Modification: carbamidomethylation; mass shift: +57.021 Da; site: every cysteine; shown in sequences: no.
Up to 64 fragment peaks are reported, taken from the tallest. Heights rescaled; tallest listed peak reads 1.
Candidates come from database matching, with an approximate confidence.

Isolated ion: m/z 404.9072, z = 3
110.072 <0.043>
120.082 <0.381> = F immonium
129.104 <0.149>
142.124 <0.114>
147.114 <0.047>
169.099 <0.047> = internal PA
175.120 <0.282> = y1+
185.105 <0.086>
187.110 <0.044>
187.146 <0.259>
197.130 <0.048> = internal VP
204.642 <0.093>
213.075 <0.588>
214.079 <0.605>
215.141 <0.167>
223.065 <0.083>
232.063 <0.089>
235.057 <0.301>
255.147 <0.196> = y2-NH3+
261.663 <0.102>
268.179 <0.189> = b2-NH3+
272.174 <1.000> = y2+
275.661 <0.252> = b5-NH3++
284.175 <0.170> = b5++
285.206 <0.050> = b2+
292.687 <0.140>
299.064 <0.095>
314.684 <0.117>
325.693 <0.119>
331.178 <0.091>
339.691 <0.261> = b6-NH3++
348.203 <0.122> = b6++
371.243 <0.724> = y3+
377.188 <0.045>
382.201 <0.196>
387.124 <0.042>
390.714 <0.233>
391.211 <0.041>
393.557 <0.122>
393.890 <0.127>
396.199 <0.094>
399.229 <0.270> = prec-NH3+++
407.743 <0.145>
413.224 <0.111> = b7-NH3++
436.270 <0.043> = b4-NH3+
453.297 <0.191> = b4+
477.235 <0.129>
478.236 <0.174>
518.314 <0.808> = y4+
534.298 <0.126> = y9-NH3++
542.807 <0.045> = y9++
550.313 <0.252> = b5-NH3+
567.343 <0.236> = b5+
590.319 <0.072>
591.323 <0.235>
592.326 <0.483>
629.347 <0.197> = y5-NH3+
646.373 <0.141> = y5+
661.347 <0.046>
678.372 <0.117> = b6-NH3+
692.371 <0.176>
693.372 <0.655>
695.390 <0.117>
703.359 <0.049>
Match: KRPANQFVPR (confidence 99%)
Modifications: none | Error: +9.1 ppm | Intensity explained: 49% | Source protein: Casein kinase II subunit beta (CSNK2B, P67870) | Location: 177-186 | Organism: Homo sapiens | Measured neutral mass: 1211.700 Da

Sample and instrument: In terms of species, the sample is from Homo sapiens. Fragmentation was done with HCD.